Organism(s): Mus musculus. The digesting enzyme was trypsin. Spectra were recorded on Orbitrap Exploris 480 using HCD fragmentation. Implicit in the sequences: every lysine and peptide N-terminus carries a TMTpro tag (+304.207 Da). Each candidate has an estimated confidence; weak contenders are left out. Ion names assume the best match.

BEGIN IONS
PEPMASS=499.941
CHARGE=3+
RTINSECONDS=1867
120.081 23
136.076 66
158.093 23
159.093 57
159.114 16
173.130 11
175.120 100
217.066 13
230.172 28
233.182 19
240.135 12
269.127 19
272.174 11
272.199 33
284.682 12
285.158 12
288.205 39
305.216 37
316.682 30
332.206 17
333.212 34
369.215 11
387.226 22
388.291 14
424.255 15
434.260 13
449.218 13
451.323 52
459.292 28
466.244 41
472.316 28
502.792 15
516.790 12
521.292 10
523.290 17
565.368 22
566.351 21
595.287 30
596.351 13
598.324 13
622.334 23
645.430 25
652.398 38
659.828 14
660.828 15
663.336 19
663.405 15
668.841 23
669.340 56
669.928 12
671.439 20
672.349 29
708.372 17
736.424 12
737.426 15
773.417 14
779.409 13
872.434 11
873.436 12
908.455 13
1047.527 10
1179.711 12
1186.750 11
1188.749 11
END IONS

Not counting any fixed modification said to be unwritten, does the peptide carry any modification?
No, none to report.

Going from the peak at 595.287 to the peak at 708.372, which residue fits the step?
Subtraction gives 113.085, which matches the residue mass of leucine or isoleucine (L/I) (113.084).

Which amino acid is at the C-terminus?
Arginine, i.e. R.

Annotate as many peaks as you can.
175.120: y1, 466.244: y3, 595.287: y4, 708.372: y5, 779.409: y6, 908.455: y7, 434.260: b1, 516.790: b6++, 598.324: b7++, 158.093: y1-NH3, 449.218: y3-NH3, 1047.527: y8-NH3, 773.417: b4-NH3, 136.076: immonium Y, 305.216: tag ion

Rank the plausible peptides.
EREALEYQR
ID confidence: confident, 99%

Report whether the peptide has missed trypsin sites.
Count: 1. Location: after R2.